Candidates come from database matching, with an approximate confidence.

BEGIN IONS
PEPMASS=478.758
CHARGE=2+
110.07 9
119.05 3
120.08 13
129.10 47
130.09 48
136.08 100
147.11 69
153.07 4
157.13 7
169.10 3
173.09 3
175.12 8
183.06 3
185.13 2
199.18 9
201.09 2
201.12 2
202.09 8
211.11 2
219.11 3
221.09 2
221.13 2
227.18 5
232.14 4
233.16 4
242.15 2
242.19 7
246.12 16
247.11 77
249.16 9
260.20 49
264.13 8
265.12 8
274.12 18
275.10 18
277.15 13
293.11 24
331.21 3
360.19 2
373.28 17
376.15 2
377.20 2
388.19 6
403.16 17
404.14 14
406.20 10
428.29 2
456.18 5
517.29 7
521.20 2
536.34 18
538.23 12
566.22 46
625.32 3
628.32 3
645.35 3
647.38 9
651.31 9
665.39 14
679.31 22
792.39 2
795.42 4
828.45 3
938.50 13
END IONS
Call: QYEYLLK - 99%
Theoretical neutral mass: 955.5015 Da
Share of listed intensity explained: 71%
Bond coverage: 6 of 6
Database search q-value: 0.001
Precursor neutral mass: 955.501 Da
Peaks accounted for:
129.10 → y1-H2O
130.09 → y1-NH3
136.08 → imm(Y)
147.11 → y1
199.18 → int(LL-CO)
227.18 → int(LL)
242.19 → y2-H2O
249.16 → int(YL-CO)
260.20 → y2
264.13 → a2
265.12 → int(YE-CO)
274.12 → b2-H2O
275.10 → b2-NH3
277.15 → int(YL)
293.11 → int(YE)
373.28 → y3
388.19 → int(EYL-H2O)
403.16 → b3-H2O
404.14 → b3-NH3
406.20 → int(EYL)
456.18 → int(YEY)
536.34 → y4
566.22 → b4-H2O
647.38 → y5-H2O
665.39 → y5
679.31 → b5-H2O
792.39 → b6-H2O
828.45 → y6

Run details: Species in the dataset: Spodoptera frugiperda and Trichoplusia ni. Recorded for this sample: strain: Sf21; material: cells; extract: tryptic peptides, high pH reversed-phase prefractionated; method: MaxQuant Andromeda peak list, HCD FTMS. The proteins were cleaved with trypsin. Fragment m/z values are singly charged equivalents where a charge could be assigned, and as recorded otherwise.